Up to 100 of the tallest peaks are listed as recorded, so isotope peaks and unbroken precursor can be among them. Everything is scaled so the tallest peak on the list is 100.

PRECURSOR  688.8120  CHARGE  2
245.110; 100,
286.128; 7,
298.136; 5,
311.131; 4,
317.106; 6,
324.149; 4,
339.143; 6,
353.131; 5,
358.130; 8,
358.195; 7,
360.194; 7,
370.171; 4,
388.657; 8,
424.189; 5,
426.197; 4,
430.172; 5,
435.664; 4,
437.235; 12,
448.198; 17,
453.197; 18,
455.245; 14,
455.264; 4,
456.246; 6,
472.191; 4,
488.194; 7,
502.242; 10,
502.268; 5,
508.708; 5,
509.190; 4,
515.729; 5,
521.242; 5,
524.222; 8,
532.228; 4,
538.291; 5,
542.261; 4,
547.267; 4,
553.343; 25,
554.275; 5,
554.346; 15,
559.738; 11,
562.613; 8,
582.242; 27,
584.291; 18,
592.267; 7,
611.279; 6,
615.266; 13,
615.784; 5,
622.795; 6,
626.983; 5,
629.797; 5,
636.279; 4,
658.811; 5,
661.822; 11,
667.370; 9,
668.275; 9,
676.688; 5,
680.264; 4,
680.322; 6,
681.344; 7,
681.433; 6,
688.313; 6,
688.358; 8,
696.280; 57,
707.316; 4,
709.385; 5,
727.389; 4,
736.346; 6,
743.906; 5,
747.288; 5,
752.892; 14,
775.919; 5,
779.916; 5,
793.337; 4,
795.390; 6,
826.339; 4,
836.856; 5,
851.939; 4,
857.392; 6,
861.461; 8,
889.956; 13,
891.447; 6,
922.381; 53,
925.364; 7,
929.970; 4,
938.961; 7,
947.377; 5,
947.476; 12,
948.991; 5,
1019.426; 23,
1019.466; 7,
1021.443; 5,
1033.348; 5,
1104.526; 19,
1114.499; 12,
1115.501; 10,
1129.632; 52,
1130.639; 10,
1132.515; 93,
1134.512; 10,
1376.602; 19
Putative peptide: SHNGWNPEPLPE
Confidence in the match: 99%
Mods: none; Intensity explained: 46%; Taxon: Caulobacter vibrioides; Neutral mass: 1375.609 Da; Termini: one end was not made by the enzyme; Order not fixed by the main ion series: S1-N3, G4-W5, P11-E12
Annotated peaks:
245.110 y2
358.195 y3
455.245 y4
584.291 y5
681.344 y6
795.390 y7
339.143 b3
582.242 b5
696.280 b6
793.337 b7
922.381 b8
1019.426 b9
1132.515 b10
437.235 y4-H2O
1021.443 y9-NH3
1134.512 y10-H2O
388.657 b7-NH3++
1114.499 b10-H2O
1104.526 a10
472.191 internal NGWN
456.246 y4 iso1
1115.501 b10-H2O iso1

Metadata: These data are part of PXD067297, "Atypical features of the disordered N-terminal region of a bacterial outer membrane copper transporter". Taxon: Caulobacter vibrioides NA1000. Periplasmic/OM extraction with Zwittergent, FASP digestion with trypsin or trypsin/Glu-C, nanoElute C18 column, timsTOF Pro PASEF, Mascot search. The protease here was trypsin. The mass spectrometer was timsTOF Pro.